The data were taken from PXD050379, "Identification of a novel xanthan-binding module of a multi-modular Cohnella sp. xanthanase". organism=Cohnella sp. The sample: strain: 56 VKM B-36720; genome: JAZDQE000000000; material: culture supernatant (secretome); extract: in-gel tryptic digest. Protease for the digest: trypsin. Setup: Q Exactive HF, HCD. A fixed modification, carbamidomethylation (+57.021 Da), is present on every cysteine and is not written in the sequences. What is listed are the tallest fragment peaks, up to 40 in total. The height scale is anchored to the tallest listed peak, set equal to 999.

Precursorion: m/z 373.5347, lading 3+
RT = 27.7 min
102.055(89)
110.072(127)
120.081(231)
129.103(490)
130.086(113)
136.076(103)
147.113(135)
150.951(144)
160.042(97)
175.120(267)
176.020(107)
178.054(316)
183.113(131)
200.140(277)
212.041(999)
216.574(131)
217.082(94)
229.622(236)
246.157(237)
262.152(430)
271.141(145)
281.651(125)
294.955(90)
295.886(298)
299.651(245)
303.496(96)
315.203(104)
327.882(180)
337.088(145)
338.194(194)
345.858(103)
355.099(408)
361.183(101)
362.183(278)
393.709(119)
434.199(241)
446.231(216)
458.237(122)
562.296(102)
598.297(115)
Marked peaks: 102.055 -> Imm-E, 175.120 -> y1, 200.140 -> a2, 262.152 -> y2, 281.651 -> y5(2+), 338.194 -> y6(2+), 393.709 -> y7-H2O(2+), 434.199 -> y4, 446.231 -> y8(2+), 562.296 -> y5
Proposed peptide: NLSELKGDSR (0.99)
PTMs: none | Theoretical neutral mass: 1117.5728 Da | Error: +8.5 ppm | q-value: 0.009